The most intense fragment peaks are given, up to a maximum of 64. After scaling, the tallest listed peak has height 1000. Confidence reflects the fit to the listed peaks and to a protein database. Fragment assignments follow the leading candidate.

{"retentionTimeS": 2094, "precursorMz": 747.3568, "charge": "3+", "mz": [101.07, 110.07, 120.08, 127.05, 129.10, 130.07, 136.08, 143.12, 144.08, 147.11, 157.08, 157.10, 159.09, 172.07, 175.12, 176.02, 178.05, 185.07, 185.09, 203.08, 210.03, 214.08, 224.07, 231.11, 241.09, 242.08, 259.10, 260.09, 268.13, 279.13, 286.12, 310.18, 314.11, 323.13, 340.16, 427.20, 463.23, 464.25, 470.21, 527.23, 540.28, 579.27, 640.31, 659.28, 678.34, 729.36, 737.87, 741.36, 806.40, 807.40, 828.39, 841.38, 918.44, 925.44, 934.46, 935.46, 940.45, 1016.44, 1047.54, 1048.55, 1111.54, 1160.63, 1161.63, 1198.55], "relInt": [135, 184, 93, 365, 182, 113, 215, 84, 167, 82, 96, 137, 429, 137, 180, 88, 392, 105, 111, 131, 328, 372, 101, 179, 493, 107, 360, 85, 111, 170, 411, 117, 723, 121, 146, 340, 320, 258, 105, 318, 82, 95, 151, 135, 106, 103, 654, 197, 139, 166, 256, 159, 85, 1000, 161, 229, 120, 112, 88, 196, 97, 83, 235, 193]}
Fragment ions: H immonium at 110.07, y1-H2O at 129.10, Y immonium at 136.08, a1 at 144.08, y1 at 147.11, b1 at 172.07, a2 at 231.11, b2-H2O at 241.09, b2-NH3 at 242.08, b2 at 259.10, y2 at 310.18, b3-H2O at 340.16, y8^2 at 463.23, y3 at 470.21, y4 at 527.23, y5 at 640.31, y6 at 741.36, y7 at 828.39, y8 at 925.44, b9 at 1016.44, y10 at 1111.54, b11-H2O at 1198.55
Leading candidate: (cam)-NSVYATHADISVPSTLGC(cam)YK
Chance of being right: 0.90
Mods: carbamidomethylation on the N-terminus and carbamidomethylation on C18
Chemical formula: C97H150N26O33S
Intensity explained: 38%
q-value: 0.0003
Observed mass: 2239.049 Da

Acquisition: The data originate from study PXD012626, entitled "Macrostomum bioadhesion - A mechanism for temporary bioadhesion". Species of origin: Macrostomum lignano. Conditions of this sample: strain: DV1; material: adhesive footprints. Proteins were cut into peptides with trypsin. Spectra from Q Exactive, fragmentation method HCD.